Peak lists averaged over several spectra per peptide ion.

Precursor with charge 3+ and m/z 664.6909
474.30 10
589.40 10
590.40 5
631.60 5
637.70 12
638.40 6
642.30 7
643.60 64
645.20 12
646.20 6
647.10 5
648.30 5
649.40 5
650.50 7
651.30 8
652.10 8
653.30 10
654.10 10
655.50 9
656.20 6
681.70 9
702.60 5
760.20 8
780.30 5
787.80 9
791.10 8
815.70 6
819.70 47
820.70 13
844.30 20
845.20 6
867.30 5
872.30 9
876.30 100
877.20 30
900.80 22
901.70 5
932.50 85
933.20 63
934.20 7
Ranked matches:
1. KLIGYRPLVTM[Oxidation]DDAVER (confidence 99%)
Elemental formula: C87H146N24O27S
Bond coverage: 8 of 16
Taxon: Rattus norvegicus
Order not fixed by the main ion series: Y5-R6, P7-M11, A14-R17
Fragment annotation: 474.30 [y4], 589.40 [y5], 590.40 [y5 isotope], 631.60 [y11^2+], 645.20 [b11^2+], 702.60 [b12^2+], 791.10 [y13^2+], 819.70 [y14^2+], 876.30 [y15^2+], 932.50 [y16^2+]

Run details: Organism of origin: Rattus norvegicus. Precursors were fragmented using CID. Expect fragment mass errors of up to 0.5 m/z.